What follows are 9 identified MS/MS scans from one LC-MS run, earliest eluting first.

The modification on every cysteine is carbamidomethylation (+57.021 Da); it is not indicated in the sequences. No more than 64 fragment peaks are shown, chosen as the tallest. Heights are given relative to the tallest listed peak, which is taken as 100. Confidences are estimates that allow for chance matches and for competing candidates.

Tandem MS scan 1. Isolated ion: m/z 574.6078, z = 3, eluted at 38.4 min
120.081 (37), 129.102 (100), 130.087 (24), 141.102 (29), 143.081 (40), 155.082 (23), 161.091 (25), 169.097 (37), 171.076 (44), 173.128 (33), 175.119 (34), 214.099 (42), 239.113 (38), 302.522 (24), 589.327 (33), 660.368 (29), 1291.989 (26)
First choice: HTVIDDEDHAAELTR
Estimated probability: 90%
Mass error: -0.0 ppm; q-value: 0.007
Peak identities:
175.119 y1
239.113 b2
589.327 y5
660.368 y6

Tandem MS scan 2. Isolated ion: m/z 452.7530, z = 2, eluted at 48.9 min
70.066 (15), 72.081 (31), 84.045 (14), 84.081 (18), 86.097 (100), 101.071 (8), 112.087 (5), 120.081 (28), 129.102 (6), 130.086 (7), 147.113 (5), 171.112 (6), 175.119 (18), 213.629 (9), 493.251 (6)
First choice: IGQLFGNR
Estimated probability: 90%
Mass error: -1.3 ppm; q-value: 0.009
Peak identities:
84.045 imm. Q-NH3
86.097 imm. L/I
101.071 imm. Q
112.087 imm. R-NH3
120.081 imm. F
171.112 b2
175.119 y1
493.251 y4

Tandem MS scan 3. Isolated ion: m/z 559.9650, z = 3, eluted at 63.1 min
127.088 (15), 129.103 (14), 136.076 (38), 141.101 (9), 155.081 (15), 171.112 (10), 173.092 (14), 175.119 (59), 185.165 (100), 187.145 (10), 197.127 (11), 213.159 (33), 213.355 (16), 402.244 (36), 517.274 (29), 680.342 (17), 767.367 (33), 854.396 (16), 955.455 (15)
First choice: IVATLGPATSSYDQVR
Estimated probability: 99%
Mass error: -0.1 ppm; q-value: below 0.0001
Peak identities:
127.088 int. GP-CO
136.076 imm. Y
155.081 int. GP
171.112 int. VA
173.092 int. AT
175.119 y1
185.165 a2
213.159 b2
402.244 y3
517.274 y4
680.342 y5
767.367 y6
854.396 y7
955.455 y8

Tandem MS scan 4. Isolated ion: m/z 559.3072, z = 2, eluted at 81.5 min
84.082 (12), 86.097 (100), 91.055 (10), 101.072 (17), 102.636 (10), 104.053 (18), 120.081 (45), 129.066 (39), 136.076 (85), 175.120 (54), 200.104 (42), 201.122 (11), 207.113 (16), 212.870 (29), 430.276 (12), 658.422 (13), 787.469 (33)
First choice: GAAMESLLGIR
Estimated probability: 99%
Mass error: +3.3 ppm; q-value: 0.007
Peak identities:
86.097 imm. L/I
101.072 a2
104.053 imm. M
129.066 b2
175.120 y1
200.104 b3
201.122 int. SL
658.422 y6
787.469 y7

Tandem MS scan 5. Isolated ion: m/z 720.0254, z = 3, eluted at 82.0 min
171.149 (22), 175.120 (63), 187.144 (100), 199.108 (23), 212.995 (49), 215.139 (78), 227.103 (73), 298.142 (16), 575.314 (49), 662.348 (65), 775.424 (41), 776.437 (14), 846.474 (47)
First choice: TLLNDADSAGGPEAALSGETIR
Estimated probability: 90%
Mass error: -0.3 ppm; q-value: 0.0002
Peak identities:
175.120 y1
187.144 a2
199.108 int. PE-CO
215.139 b2
227.103 int. PE
298.142 int. PEA
575.314 y5
662.348 y6
775.424 y7
846.474 y8

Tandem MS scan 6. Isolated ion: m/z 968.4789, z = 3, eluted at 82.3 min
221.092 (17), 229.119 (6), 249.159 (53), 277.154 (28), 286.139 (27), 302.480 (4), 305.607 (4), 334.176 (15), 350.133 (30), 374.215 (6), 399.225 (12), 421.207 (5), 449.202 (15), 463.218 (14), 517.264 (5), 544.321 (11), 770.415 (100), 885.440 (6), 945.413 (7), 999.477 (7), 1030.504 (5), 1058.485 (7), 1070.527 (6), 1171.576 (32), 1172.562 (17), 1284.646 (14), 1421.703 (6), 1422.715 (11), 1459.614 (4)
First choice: IYGEVLGGGVTADSYHITANDPEGLGAAR
Estimated probability: 90%
Mass error: +1.8 ppm; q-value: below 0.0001
Peak identities:
221.092 int. YG
229.119 int. EV
249.159 a2
277.154 b2
286.139 int. GEV
334.176 b3
350.133 int. YGE
374.215 y4
399.225 int. GEVL
449.202 int. YGEV
463.218 b4
544.321 y6
770.415 y8
885.440 y9
999.477 y10
1058.485 b21-H2O++
1070.527 y11
1171.576 y12
1284.646 y13
1421.703 y14

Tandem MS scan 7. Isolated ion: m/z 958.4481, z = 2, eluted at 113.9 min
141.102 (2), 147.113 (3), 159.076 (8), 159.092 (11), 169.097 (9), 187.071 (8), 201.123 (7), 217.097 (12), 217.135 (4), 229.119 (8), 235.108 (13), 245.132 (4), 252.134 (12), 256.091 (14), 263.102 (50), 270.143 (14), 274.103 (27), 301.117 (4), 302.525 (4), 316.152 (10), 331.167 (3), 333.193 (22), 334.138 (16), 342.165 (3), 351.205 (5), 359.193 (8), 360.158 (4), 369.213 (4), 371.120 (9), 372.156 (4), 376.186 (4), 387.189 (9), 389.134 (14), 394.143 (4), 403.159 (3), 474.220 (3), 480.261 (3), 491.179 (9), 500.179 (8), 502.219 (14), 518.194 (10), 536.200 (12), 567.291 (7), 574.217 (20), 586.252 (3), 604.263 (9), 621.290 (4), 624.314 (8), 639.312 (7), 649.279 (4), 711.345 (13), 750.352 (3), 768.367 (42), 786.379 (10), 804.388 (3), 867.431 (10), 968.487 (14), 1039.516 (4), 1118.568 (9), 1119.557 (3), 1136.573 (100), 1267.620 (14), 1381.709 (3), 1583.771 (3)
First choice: FDASDLMPATVGSGSFWK
Estimated probability: 99%
Mass error: -0.3 ppm; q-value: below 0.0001
Peak identities:
141.102 int. PA-CO
147.113 y1
159.076 int. AS
159.092 imm. W
169.097 int. PA
187.071 int. DA
201.123 int. TV
217.135 int. LM-CO
229.119 int. DL
235.108 a2
245.132 int. LM
252.134 int. PAT-H2O
256.091 int. DAS-H2O
263.102 b2
270.143 int. PAT
274.103 int. DAS
316.152 int. SDL
333.193 y2
334.138 b3
360.158 int. DLM
369.213 int. PATV
387.189 int. ASDL
403.159 b4-H2O
480.261 y3
518.194 b5-H2O
536.200 b5
567.291 y4
621.290 a6
624.314 y5
649.279 b6
711.345 y6
750.352 y7-H2O
768.367 y7
867.431 y8
968.487 y9
1039.516 y10
1118.568 y11-H2O
1119.557 y11-NH3
1136.573 y11
1267.620 y12

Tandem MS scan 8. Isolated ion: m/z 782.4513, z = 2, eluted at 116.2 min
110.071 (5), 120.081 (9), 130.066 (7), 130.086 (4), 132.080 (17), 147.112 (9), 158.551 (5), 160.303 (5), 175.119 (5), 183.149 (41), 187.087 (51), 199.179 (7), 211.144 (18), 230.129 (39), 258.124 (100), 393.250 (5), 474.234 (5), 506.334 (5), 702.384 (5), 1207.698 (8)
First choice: AWVPIYNTLIFVK
Estimated probability: 90%
Mass error: +1.3 ppm; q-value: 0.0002
Peak identities:
120.081 imm. F
130.086 y1-NH3
147.112 y1
183.149 int. PI-CO
211.144 int. PI
230.129 a2
258.124 b2
393.250 y3
506.334 y4
702.384 int. PIYNTL
1207.698 y10

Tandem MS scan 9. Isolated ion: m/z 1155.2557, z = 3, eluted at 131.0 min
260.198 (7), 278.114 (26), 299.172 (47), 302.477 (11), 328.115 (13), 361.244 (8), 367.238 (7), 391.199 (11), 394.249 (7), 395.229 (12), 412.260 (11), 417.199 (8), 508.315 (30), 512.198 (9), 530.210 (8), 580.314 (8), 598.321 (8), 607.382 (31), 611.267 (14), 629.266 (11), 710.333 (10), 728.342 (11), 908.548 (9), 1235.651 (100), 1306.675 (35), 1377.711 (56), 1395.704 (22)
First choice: QVAIADENGPSSLLYNLDSVAAPDDTTVVFTLK
Estimated probability: 90%
Mass error: +1.3 ppm; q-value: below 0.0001
Peak identities:
260.198 y2
278.114 int. YN
299.172 b3
328.115 int. PDD
361.244 y3
391.199 int. LYN
394.249 b4-H2O
395.229 b4-NH3
412.260 b4
417.199 int. DTTV
508.315 y4
530.210 int. PDDTT
580.314 b6-H2O
598.321 b6
607.382 y5
710.333 b7-NH3
908.548 y8
1235.651 y11
1306.675 y12
1377.711 y13
1395.704 b14

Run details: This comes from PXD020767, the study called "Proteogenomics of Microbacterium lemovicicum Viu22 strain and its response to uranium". The sample was sourced from Microbacterium sp. LEw-1055. Conditions of this sample: strain: Viu22. Protein cleavage by trypsin. Spectra from Q Exactive HF.